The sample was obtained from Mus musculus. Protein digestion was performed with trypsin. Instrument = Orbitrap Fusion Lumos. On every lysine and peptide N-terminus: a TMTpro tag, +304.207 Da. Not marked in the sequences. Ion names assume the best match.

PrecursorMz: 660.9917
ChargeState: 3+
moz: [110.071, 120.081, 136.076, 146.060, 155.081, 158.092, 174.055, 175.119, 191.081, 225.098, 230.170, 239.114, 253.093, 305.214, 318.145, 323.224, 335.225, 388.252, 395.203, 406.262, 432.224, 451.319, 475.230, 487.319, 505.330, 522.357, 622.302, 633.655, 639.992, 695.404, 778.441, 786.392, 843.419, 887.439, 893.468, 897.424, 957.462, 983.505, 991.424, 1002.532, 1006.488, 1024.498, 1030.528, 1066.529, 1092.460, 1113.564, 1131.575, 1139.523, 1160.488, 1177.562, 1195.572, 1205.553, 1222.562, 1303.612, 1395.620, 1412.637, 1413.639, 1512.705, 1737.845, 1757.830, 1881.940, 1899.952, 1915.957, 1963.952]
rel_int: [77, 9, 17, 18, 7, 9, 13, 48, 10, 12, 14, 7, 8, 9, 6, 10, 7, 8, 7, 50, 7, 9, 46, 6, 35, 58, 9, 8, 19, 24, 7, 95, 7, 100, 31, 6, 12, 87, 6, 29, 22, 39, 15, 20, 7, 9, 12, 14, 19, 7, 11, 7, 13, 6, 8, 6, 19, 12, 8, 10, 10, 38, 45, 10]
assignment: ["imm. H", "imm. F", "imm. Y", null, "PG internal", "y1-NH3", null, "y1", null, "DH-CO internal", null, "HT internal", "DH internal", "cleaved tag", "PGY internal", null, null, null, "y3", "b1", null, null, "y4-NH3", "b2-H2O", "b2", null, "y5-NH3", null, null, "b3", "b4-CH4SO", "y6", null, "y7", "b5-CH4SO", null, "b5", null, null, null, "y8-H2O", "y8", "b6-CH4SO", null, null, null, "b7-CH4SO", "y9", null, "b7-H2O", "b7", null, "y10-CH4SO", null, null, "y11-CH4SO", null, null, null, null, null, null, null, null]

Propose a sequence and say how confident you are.
TVW[Trp->Kynurenin]M[Oxidation]DHTFFPGYR
Estimated confidence: 90%
Other possibilities: n/a

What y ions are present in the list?
y1, y3, y6, y7, y8 and y9.